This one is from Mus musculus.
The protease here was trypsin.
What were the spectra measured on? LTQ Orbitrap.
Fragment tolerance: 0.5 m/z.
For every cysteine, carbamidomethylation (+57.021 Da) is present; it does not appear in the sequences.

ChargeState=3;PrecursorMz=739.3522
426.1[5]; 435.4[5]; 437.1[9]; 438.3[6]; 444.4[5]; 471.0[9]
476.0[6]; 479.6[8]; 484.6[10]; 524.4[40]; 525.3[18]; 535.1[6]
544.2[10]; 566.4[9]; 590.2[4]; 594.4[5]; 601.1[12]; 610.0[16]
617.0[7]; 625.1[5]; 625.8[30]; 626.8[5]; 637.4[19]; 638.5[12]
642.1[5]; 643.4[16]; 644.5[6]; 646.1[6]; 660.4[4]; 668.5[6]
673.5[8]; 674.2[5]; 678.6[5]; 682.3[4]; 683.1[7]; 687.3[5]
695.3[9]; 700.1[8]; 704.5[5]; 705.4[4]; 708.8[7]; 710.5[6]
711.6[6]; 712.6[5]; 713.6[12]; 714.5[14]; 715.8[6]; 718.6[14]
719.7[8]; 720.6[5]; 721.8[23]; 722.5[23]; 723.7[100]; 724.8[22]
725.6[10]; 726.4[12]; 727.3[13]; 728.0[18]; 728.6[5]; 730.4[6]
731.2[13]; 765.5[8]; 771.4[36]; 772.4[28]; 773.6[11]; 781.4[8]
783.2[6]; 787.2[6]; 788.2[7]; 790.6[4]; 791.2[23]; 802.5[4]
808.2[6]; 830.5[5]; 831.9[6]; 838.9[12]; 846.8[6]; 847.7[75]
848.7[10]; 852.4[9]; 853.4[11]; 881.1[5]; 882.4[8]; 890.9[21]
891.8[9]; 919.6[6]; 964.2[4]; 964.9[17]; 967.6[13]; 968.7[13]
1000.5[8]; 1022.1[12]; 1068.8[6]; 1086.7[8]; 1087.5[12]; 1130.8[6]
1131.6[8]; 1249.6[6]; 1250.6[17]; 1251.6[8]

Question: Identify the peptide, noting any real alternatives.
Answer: KAQEWQPVYSM(+15.99)SQLSFDR
Est. probability: 99%

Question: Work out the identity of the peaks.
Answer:
- b8^2, 484.6
- y4, 524.4
- y4 iso1, 525.3
- y5, 637.4
- b5, 643.4
- b5 iso1, 644.5
- y12^2, 723.7
- b12^2, 726.4
- y6, 765.5
- b6, 771.4
- b13-H2O^2, 781.4
- b13^2, 790.6
- y7, 852.4
- b16^2, 964.2
- b8, 967.6
- y9, 1086.7
- b9, 1130.8
- y10, 1249.6

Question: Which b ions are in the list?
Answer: b5, b6, b8, b9, b12, b13 and b16.

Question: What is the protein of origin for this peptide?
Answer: Tyrosine-protein kinase JAK1 (Jak1, P52332), residues 559 to 576.

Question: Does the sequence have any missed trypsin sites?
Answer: Missed sites: 1, after K1.

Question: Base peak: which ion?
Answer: The annotation at m/z 723.7 is y12^2, which stands for the last 12 residues (PVYSMSQLSFDR), charge 2+.